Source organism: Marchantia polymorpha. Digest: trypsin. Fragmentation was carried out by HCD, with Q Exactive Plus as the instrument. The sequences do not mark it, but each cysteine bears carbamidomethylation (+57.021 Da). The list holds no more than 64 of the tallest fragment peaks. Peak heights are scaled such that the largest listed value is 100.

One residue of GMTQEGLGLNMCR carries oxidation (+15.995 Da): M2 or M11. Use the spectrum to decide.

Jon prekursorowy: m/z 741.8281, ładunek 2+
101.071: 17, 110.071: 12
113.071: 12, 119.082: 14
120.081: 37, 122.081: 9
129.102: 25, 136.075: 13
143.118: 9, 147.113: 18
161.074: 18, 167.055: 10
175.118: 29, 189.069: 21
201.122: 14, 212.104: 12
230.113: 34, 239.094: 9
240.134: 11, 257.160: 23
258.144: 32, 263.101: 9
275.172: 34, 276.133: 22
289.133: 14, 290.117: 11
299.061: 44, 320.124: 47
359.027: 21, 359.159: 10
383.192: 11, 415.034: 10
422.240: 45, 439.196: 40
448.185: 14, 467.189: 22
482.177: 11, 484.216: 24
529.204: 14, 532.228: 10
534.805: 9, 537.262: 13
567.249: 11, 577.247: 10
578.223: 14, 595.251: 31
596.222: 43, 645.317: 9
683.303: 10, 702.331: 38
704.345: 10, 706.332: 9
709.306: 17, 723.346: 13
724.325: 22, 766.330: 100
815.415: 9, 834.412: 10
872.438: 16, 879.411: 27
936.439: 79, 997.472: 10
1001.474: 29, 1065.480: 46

Take y6 at 766.330, y8 at 936.439 and y9 at 1065.480: this evidence fits M11 and not M2. The modification is on M11: GMTQEGLGLNM[Oxidation]CR.

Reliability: very strong
Identified fragments: 101.071 -> Q immonium | 161.074 -> a2 | 175.118 -> y1 | 189.069 -> b2 | 290.117 -> b3 | 482.177 -> y3 | 529.204 -> b5-H2O | 532.228 -> y4-CH4SO | 596.222 -> y4 | 702.331 -> y6-CH4SO | 709.306 -> y5 | 766.330 -> y6 | 815.415 -> y7-CH4SO | 872.438 -> y8-CH4SO | 879.411 -> y7 | 936.439 -> y8 | 1001.474 -> b10 | 1065.480 -> y9